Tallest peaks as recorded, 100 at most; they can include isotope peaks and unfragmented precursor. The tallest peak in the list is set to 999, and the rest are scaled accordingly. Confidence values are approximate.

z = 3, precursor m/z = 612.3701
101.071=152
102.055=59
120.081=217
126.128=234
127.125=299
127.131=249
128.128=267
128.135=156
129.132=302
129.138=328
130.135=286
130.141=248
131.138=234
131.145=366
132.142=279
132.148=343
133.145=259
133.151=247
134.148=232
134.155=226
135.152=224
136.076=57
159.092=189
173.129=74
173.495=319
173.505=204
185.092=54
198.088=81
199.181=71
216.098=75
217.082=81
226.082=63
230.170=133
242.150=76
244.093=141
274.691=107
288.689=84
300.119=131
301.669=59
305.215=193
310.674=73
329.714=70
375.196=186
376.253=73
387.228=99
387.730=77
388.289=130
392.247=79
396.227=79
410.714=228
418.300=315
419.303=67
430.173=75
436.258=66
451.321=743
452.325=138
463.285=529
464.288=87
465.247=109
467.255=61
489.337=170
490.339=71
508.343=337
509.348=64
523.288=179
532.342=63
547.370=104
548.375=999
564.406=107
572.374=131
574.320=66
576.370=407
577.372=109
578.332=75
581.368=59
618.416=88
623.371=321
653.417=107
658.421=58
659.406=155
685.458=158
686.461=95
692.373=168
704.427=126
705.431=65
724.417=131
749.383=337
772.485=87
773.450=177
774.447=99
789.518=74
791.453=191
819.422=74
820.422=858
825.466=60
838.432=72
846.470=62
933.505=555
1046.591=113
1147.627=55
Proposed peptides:
1. [TMTpro]-MSPEALILQPK[TMTpro] | almost certain
Molecular formula: C71[13C]14H145N15[15N]4O22S
Theoretical neutral mass: 1834.0883 Da
Precursor mass error: +0.1 ppm
Cleavages seen: 8 of 10
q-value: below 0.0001
Source protein: TBC1 domain family member 22A (Tbc1d22a, Q8R5A6)
Location: 286-296
Organism: Mus musculus
Neutral mass: 1834.088 Da
Fragment ions: 101.071 imm Q, 102.055 imm E, 126.128 tag reporter, 127.125 tag reporter, 127.131 tag reporter, 128.128 tag reporter, 128.135 tag reporter, 129.132 tag reporter, 129.138 tag reporter, 130.135 tag reporter, 130.141 tag reporter, 131.138 tag reporter, 131.145 tag reporter, 132.142 tag reporter, 132.148 tag reporter, 133.145 tag reporter, 133.151 tag reporter, 134.148 tag reporter, 134.155 tag reporter, 135.152 tag reporter, 274.691 y2²⁺, 305.215 intact tag, 436.258 b1, 451.321 y1, 452.325 y1+i, 508.343 y6²⁺, 523.288 b2, 548.375 y2, 658.421 y3-H2O, 659.406 y3-NH3, 749.383 b4, 772.485 y4-NH3, 789.518 y4, 820.422 b5, 933.505 b6, 1046.591 b7
Probably co-isolated: [TMTpro]-SALQSINEWASQTTDGK[TMTpro] (4+, m/z 611.83): 463.285 b2, 576.370 b3, 623.371 y3, 704.427 b4, 724.417 y4, 825.466 y5, 1147.627 b8

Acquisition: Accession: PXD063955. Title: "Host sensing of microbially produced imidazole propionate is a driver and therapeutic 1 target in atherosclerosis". The sample is from Mus musculus. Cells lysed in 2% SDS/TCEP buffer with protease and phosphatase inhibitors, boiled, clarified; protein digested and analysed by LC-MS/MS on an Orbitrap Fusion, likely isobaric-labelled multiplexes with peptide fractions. Protein digestion was performed with trypsin. MS2 spectra: HCD, acquired on Orbitrap Fusion.